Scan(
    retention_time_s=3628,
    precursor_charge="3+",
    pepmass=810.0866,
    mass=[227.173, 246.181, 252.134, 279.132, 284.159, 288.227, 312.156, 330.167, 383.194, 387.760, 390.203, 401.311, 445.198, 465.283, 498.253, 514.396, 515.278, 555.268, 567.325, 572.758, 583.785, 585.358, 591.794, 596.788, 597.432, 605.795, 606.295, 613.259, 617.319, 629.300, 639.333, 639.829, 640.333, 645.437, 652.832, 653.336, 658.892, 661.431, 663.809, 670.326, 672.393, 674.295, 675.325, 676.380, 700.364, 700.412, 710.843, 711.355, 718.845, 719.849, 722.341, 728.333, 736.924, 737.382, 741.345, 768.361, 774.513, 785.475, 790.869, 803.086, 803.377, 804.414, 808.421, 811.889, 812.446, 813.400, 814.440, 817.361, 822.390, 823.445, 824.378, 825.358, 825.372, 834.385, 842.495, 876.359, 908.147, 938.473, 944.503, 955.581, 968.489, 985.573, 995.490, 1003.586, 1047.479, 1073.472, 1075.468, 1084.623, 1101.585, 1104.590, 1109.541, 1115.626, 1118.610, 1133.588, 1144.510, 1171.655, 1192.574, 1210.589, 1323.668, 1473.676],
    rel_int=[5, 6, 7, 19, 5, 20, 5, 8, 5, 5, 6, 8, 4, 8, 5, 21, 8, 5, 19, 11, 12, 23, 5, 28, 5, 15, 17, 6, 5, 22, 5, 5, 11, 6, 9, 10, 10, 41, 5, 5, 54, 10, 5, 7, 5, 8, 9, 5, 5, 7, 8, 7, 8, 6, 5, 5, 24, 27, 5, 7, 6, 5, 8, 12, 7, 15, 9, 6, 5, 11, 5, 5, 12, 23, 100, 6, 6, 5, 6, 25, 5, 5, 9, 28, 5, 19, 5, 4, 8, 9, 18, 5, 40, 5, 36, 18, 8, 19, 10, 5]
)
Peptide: VGDSESVGGDGLAISELGISPEIVK - probable, 90%
Modifications: none; Chemical formula: C104H174N26O40; Precursor mass error: -0.0 ppm; Share of listed intensity explained: 30%; Bond coverage: 11 of 24; Observed mass: 2427.238 Da
Assigned peaks: 842.495 is y8; 672.393 is y6; 1144.510 is b13; 785.475 is y7; 955.581 is y9; 585.358 is y5; 1073.472 is b12; 1171.655 is y11; 674.295 is b7; 330.167 is internal ISE; 812.446 is y16-NH3(2+); 246.181 is y2; 1473.676 is b16; 804.414 is parent-NH3(3+); 312.156 is internal ISE-H2O; 1084.623 is y10

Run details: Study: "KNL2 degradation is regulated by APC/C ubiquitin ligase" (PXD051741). The material is from Arabidopsis thaliana. The proteins had been digested by trypsin. Which instrument? maXis.